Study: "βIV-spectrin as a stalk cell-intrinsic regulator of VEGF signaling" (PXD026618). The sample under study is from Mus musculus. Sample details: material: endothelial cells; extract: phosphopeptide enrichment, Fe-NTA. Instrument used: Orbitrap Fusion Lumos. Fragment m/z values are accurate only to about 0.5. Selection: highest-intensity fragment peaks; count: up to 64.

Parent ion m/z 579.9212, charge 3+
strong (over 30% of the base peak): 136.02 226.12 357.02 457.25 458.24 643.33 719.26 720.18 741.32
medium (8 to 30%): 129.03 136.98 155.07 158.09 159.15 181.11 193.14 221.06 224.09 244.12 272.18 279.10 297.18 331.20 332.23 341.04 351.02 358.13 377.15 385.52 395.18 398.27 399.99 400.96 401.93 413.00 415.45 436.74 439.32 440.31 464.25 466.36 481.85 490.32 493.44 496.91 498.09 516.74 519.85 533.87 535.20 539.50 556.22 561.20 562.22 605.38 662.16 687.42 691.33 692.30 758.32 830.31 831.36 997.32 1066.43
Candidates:
- RAETFGGYDSVGS[+79.9663]PSK, 0.80
- RAETFGGYDSVGSPS[+79.9663]K, 0.20
Organism: Mus musculus
Peak annotations (top candidate): a1 or y1-H2O 129.03, imm. Y 136.02, y3 331.20, b3 357.02, y4-H3PO4 399.99, y5-H3PO4 457.25, y6-H3PO4 556.22, b5 605.38, y7-H3PO4 643.33, b6 662.16, y13²⁺ or a7 691.33, b7 719.26, y7 741.32, y8-H3PO4 758.32, b9 997.32